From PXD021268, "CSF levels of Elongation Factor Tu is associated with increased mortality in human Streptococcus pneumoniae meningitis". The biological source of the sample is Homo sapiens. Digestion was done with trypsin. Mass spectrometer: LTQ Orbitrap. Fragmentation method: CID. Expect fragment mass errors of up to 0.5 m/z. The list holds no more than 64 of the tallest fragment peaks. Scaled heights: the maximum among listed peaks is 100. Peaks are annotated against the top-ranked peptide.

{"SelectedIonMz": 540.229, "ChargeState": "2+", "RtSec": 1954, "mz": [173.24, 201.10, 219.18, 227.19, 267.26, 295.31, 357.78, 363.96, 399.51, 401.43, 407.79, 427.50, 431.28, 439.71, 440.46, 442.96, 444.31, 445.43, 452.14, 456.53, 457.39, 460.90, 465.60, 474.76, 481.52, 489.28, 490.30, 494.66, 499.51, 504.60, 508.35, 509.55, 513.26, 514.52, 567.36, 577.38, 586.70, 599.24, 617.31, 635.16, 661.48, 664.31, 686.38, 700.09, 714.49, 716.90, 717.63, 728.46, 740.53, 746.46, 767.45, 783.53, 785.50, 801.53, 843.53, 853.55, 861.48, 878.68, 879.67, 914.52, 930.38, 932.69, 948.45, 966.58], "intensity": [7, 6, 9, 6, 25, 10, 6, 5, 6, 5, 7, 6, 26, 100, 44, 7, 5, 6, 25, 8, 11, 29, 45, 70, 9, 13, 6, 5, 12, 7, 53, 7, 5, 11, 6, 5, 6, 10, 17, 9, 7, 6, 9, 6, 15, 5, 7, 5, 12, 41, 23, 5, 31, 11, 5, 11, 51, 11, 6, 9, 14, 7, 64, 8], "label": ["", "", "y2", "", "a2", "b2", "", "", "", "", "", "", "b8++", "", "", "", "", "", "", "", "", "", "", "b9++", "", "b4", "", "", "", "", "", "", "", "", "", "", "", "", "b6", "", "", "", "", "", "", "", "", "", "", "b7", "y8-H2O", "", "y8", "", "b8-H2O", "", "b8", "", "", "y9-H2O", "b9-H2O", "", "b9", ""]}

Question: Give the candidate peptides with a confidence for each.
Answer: FFGHGAEDSL
How sure: high
Not ruled out: none

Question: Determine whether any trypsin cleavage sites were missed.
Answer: Count: 0.

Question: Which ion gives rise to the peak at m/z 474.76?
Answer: m/z 474.76 is due to b9++, that is, the first 9 residues (FFGHGAEDS), charge 2+.

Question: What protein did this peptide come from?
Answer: Serum amyloid A-1 protein (SAA1, P0DJI8), residues 86 to 95.